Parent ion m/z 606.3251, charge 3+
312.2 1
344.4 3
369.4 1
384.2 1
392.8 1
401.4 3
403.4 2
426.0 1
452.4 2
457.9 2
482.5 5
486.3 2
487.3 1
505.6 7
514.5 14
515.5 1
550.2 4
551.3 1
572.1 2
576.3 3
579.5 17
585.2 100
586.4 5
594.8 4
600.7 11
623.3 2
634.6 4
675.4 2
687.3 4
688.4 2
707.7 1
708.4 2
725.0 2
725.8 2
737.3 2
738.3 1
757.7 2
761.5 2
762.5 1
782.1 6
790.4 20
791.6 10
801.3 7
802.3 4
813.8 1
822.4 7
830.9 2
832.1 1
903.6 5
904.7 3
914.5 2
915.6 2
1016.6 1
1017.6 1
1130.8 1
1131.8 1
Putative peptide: [TMT6plex]-FAGVADLLNHM[Oxidation]VER - 99%
Modified residues: a TMT 6/10/11-plex tag on the N-terminus and oxidation on M11 | Chemical formula: C77[13C]4H130N21[15N]O23S | Precursor error: +1.7 ppm | Bonds covered: 7 of 13 | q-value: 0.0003 | Protein match: ornithine carbamoyltransferase (PAPYR_676, M4QW99) | Protein positions: 391-404 | Taxon: Paratrimastix pyriformis | Residues the ladder does not order: F1-D6, E13-R14
Identified fragments:
312.2 1 unassigned
344.4 3 y5++
369.4 1 unassigned
384.2 1 unassigned
392.8 1 unassigned
401.4 3 y6++
403.4 2 y3
426.0 1 unassigned
452.4 2 b7++
457.9 2 unassigned
482.5 5 unassigned
486.3 2 unassigned
487.3 1 unassigned
505.6 7 unassigned
514.5 14 y8++
515.5 1 unassigned
550.2 4 y4
551.3 1 y4 13C
572.1 2 unassigned
576.3 3 unassigned
579.5 17 unassigned
585.2 100 unassigned
586.4 5 unassigned
594.8 4 unassigned
600.7 11 parent-H2O+++
623.3 2 unassigned
634.6 4 b10++
675.4 2 unassigned
687.3 4 y5
688.4 2 unassigned
707.7 1 unassigned
708.4 2 unassigned
725.0 2 unassigned
725.8 2 unassigned
737.3 2 unassigned
738.3 1 unassigned
757.7 2 b12++
761.5 2 unassigned
762.5 1 unassigned
782.1 6 unassigned
790.4 20 b6
791.6 10 b6 13C
801.3 7 y6
802.3 4 y6 13C
813.8 1 unassigned
822.4 7 unassigned
830.9 2 unassigned
832.1 1 unassigned
903.6 5 b7
904.7 3 b7 13C
914.5 2 unassigned
915.6 2 unassigned
1016.6 1 unassigned
1017.6 1 unassigned
1130.8 1 unassigned
1131.8 1 unassigned

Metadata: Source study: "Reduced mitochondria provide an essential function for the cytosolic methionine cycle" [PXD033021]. organism=Paratrimastix pyriformis. Conditions of this sample: material: cells; tmt channels: differential centrifugation subcellular fractions (LOPIT). Cleaved with trypsin. The measurements used Orbitrap Fusion as the mass spectrometer and CID for fragmentation. MS2 resolution: low (0.5 m/z tolerance).